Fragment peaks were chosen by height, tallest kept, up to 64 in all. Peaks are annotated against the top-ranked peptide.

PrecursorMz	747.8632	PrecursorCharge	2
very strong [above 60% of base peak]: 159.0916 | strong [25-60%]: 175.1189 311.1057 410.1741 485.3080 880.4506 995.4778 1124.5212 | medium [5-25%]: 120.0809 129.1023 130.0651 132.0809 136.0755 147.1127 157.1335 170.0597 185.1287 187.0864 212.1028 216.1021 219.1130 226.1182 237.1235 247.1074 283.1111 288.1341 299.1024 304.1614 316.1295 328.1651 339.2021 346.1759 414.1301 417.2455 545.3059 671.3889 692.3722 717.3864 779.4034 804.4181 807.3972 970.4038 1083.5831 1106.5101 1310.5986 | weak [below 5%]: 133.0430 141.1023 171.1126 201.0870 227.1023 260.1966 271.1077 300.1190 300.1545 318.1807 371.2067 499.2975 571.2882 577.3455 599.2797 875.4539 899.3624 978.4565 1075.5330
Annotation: [(175.1189, "y1"), (304.1614, "y2"), (417.2455, "y3"), (545.3059, "y4"), (692.3722, "y5"), (779.4034, "y6"), (880.4506, "y7"), (995.4778, "y8"), (1124.5212, "y9"), (1310.5986, "y10"), (185.1287, "b2"), (371.2067, "b3"), (978.4565, "y8-NH3"), (1106.5101, "y9-H2O"), (157.1335, "a2"), (288.1341, "int(WE-CO)"), (316.1295, "int(WE)"), (120.0809, "imm. F"), (159.0916, "imm. W")]
Best candidate: ALWEDTSFQLER - 99%
PTMs: none
Precursor mass error: -2.1 ppm
Intensity explained: 48%
Bonds covered: 10 of 11
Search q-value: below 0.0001
Protein: Phosphoribosylformylglycinamidine synthase (pfas, A0A8C4HLA2)
Location: 1000-1011
Species: Dicentrarchus labrax
Observed mass: 1493.712 Da
Residues whose order the peaks leave open: A1-L2

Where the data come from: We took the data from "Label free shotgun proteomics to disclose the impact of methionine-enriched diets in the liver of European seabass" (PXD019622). This one is from Dicentrarchus labrax. Protein digestion was performed with trypsin. MS/MS acquired on Q Exactive.